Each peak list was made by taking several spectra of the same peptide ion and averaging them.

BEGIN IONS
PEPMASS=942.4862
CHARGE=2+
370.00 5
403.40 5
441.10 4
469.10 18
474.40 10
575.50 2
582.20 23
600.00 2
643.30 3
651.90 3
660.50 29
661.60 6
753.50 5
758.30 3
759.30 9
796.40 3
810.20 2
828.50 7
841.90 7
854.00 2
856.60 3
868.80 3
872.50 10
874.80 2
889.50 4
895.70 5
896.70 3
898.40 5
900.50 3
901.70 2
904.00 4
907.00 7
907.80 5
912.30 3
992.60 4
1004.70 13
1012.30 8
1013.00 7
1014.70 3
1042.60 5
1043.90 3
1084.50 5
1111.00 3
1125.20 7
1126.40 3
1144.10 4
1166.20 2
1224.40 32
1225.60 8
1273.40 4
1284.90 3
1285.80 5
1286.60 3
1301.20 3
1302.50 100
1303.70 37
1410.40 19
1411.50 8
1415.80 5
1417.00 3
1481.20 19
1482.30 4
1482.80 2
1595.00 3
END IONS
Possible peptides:
#1 Q[Gln->pyro-Glu]EEVIPYGLLVWAGGNR (firm, 99%)
Modifications: cyclisation to pyroglutamate on Q1 | Formula: C87H130N22O25 | Matched intensity: 64% | Species: Schizosaccharomyces pombe
Assignments: b3 370.00 | a4 441.10 | b4 469.10 | y5 474.40 | b5 582.20 | y12 2+ 651.90 | y6 660.50 | y6 isotope 661.60 | y7 759.30 | y8 872.50 | b9 1012.30 | y10 1042.60 | b11 1224.40 | b11 isotope 1225.60 | y12 1302.50 | y12 isotope 1303.70 | b12 1410.40 | b12 isotope 1411.50 | y13 1415.80 | y13 isotope 1417.00

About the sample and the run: Species: Schizosaccharomyces pombe. The spectra were recorded with CID fragmentation. Fragment masses are of low resolution, good to about 0.5 m/z.